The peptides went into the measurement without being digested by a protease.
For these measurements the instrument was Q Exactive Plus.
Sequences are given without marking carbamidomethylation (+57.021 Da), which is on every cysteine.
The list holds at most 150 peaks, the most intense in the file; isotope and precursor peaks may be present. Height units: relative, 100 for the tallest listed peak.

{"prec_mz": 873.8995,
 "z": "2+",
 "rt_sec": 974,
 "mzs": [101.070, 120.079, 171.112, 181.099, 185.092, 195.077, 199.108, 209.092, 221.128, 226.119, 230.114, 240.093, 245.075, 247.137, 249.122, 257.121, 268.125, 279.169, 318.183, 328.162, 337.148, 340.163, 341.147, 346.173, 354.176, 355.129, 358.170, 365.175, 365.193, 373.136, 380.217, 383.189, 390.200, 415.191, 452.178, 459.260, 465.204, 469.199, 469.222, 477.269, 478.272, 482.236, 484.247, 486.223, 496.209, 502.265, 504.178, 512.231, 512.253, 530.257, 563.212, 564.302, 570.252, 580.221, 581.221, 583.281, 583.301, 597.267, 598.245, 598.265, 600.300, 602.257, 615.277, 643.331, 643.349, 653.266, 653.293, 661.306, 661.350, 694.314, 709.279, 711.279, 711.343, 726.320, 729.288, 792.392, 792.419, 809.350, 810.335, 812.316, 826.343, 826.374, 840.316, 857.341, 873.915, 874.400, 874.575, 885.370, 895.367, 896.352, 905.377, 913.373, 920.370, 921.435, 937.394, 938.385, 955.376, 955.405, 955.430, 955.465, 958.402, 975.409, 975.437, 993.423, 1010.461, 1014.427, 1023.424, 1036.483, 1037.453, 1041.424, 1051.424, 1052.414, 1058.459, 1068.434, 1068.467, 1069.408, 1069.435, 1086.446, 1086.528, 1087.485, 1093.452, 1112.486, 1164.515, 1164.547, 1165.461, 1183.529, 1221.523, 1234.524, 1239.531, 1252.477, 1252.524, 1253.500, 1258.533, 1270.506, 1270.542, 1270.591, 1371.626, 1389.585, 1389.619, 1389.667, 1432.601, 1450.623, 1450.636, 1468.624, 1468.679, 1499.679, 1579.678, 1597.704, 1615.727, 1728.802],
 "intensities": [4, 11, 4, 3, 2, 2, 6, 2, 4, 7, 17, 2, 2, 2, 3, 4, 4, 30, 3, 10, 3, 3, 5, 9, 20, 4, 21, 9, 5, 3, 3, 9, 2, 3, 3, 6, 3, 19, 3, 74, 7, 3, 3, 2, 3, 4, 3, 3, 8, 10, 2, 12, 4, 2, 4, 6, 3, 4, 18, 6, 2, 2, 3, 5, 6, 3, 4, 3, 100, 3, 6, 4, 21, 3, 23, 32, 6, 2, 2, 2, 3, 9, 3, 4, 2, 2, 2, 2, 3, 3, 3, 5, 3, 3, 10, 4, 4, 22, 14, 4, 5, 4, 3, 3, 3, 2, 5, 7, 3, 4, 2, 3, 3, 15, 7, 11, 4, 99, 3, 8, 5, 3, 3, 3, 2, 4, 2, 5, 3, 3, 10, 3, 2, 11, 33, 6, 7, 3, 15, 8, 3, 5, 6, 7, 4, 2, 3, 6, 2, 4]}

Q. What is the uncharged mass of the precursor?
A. First m/z − 1.00728, then × 2: 1745.784 Da.

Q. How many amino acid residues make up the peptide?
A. The peptide is 15 residues long.

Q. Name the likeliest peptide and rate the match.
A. TQQPQQDEMPSPTFL
ID confidence: 0.99

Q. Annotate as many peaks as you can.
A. 101.070: imm(Q); 120.079: imm(F); 171.112: int. PT-CO; 185.092: int. PS; 199.108: int. PT; 221.128: int. TF-CO; 226.119: int. QP; 230.114: b2; 245.075: int. DE; 249.122: int. TF; 257.121: int. QQ; 279.169: y2; 328.162: int. PTF-H2O; 340.163: b3-H2O; 341.147: b3-NH3; 346.173: int. PTF; 354.176: int. QQP; 358.170: b3; 373.136: int. QDE; 380.217: y3; 383.189: int. PSPT; 459.260: y4-H2O; 469.199: int. PQQD; 477.269: y4; 478.272: y4 M+1; 482.236: int. QQPQ; 530.257: int. PSPTF; 564.302: y5; 583.281: b5; 598.245: int. PQQDE; 643.349: y6-H2O; 661.350: y6; 694.314: b6-NH3; 711.343: b6; 729.288: int. PQQDEM; 792.392: y7; 809.350: b7-NH3; 826.374: b7; 921.435: y8; 937.394: b8-H2O; 938.385: b8-NH3; 955.405: b8; 1036.483: y9; 1058.459: a9; 1068.434: b9-H2O; 1069.408: b9-NH3; 1069.435: b9-H2O M+1; 1086.446: b9; 1164.515: y10; 1252.524: b11-H2O; 1253.500: b11-NH3; 1270.542: b11; 1371.626: y12-H2O; 1389.619: y12; 1450.623: b13-H2O; 1468.624: b13; 1499.679: y13-H2O; 1597.704: b14-H2O; 1615.727: b14

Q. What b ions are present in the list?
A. b2, b3, b5, b6, b7, b8, b9, b11, b13 and b14.

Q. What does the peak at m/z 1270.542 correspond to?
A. The ion b11 gives the peak at m/z 1270.542; it corresponds to the first 11 residues (TQQPQQDEMPS), charge 1+.

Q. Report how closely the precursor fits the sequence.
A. -4.9 ppm, based on a calculated m/z of 873.9038.

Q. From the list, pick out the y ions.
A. y2, y3, y4, y5, y6, y7, y8, y9, y10 and y12.